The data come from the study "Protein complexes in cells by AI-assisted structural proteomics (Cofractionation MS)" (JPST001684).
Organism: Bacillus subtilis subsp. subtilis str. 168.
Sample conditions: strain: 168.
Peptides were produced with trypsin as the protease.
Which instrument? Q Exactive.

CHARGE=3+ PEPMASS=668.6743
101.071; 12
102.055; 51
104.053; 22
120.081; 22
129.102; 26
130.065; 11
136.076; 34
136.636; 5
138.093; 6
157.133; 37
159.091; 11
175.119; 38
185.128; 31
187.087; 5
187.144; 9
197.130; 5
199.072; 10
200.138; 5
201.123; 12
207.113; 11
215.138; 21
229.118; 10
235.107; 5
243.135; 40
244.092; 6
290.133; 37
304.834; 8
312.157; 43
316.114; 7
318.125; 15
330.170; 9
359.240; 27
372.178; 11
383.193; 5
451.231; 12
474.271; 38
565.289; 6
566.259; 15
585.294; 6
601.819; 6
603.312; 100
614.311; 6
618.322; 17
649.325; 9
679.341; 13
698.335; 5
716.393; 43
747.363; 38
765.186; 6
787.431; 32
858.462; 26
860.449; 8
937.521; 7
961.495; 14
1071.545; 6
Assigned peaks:
ion	m/z
y1 +R	175.119
y5	618.322
y6 +E	747.363
y7 +I	860.449
y8 +T	961.495
b2 +IE	243.135
b3 +E	372.178
b5 +IE	614.311
y9-H2O	1071.545
a2	215.138
imm Q	101.071
imm E	102.055
Call: IEEIETTVQTIEENISR [almost certain]
Mass error: -2.4 ppm; Explained intensity: 26%; Cleavages seen: 8 of 16; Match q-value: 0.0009; Species: Bacillus subtilis; Observed mass: 2003.001 Da; Order taken from the database: I1-E2, I4-E5, T6-Q9, E13-S16